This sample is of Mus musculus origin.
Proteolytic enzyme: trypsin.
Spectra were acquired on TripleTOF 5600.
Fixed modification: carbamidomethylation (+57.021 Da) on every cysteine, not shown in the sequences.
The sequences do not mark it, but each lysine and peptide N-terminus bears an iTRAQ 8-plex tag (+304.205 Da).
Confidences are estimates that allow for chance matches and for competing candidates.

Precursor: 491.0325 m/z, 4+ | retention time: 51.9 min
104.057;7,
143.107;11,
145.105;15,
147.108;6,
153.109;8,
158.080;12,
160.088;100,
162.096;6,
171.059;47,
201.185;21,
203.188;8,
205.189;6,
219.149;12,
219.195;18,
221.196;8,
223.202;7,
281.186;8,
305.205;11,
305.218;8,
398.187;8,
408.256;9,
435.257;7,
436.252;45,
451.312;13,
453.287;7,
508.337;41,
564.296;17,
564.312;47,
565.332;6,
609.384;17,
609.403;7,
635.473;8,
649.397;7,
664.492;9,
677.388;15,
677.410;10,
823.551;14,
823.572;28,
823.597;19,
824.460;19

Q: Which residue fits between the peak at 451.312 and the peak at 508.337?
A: gap=57.025; residue=glycine (G); residue mass=57.021

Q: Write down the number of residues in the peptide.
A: It has 11 residues.

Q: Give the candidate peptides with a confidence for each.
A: QMLFCRVTLGK
Estimated confidence: probable

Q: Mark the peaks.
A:
- 564.312: b2
- 508.337: y2
- 824.460: b4
- 677.388: b3
- 451.312: y1
- 649.397: a3

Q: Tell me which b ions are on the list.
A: b2, b3 and b4.

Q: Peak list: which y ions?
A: y1 and y2.

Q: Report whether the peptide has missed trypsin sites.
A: The sequence shows 1: after R6.